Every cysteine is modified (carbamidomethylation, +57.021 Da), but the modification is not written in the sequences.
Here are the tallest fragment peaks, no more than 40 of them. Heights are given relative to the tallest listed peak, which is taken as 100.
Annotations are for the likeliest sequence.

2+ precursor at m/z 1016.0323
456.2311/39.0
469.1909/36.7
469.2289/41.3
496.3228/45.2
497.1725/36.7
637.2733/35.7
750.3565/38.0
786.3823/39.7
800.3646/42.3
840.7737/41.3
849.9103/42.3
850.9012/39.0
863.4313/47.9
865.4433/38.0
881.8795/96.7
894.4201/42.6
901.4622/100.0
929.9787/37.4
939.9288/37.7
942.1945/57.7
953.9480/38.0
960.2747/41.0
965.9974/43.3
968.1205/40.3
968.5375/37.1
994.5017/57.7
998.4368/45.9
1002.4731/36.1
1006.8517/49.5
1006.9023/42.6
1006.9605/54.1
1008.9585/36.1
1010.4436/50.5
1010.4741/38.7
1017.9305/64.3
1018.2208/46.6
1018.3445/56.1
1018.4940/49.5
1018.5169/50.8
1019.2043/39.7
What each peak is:
mz,ion
496.32,y4
901.46,y15^2
637.27,b5
750.36,b6
Leading candidate: TKDEYLINSQTIEHIVK
Conf.: fairly confident
Modified residues: none | Formula: C90H147N23O30 | Monoisotopic mass: 2030.0684 Da | Precursor mass error: -9.0 ppm | Intensity explained: 12% | Bond coverage: 4 of 16 | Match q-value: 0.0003 | Measured neutral mass: 2030.050 Da

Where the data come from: Conditions of this sample: organism: Macaca fascicularis; material: sperm. The digest was prepared with trypsin. The spectra were recorded on timsTOF Pro.